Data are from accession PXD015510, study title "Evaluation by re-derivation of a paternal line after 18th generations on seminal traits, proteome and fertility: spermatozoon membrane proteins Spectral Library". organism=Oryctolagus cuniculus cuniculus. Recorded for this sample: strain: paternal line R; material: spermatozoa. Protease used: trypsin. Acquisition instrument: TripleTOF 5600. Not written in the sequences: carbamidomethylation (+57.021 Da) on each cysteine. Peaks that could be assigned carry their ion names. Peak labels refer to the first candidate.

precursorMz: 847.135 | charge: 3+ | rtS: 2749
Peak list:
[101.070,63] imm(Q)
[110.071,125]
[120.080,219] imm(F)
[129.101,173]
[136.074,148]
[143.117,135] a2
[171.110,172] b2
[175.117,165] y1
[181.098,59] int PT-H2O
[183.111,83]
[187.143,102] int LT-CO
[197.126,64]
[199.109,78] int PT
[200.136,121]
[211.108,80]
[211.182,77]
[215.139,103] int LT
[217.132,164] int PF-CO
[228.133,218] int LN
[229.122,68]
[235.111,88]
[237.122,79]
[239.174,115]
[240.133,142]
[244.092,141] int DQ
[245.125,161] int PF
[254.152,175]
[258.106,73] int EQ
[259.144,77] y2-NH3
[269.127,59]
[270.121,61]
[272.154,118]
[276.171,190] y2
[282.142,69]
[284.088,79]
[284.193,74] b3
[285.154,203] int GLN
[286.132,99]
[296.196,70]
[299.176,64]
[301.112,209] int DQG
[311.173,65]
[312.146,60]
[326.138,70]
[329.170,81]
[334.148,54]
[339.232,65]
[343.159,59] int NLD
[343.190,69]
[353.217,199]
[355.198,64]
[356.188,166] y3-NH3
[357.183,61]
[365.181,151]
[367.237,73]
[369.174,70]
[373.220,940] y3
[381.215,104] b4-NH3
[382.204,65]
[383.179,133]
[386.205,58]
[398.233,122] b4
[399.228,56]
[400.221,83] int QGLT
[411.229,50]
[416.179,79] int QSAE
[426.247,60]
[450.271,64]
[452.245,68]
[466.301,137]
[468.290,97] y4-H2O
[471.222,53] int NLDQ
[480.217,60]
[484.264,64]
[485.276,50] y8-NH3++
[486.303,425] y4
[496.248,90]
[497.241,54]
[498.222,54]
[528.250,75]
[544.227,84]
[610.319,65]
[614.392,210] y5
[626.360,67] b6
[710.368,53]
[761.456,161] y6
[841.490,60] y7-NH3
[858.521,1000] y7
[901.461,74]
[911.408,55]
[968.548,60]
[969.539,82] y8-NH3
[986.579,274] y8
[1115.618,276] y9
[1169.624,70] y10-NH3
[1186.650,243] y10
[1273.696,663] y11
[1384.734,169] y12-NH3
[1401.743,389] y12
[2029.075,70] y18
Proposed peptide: LGLNLDQGLTIQSAEQPFKIPTR
Posterior probability: 0.99
Runners-up: none close
Mods: none
Chemical formula: C113H187N31O35
Monoisotopic mass: 2538.3806 Da
Matched intensity: 64%
Bonds covered: 17 of 22
Source protein: NADH dehydrogenase [ubiquinone] iron-sulfur protein 5 (NDUFS5, G1TXG9)
Protein's organism: Oryctolagus cuniculus